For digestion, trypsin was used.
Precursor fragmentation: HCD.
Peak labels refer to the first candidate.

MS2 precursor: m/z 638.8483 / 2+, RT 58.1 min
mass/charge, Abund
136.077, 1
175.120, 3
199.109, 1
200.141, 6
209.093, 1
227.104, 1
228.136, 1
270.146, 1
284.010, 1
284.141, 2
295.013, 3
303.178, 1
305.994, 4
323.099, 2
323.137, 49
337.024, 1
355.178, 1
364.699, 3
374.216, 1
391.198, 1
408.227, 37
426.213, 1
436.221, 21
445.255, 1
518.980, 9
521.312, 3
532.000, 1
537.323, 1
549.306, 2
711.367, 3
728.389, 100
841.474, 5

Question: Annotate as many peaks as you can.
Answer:
y(1) +R	175.120
y(3) +AG	303.178
y(4) +A	374.216
y(5) +A	445.255
y(7) +PW	728.389
y(7) 2+	364.699
y(8) +I	841.474
b(2) +(-17.03)-QP	209.093
b(3) +N	323.137
b(4) +L	436.221
b(5) +I	549.306
y(7)-NH3	711.367
a(4)	408.227
a(5)	521.312
internal-NL-CO	200.141
internal-NL	228.136
internal-PW	284.141
internal-PWA	355.178
internal-PWAA	426.213

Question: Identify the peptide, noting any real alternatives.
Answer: (-17.03)-QPNLIPWAAAGR
Est. probability: 0.99
Alternative assignments: -

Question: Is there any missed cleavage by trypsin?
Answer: There are none.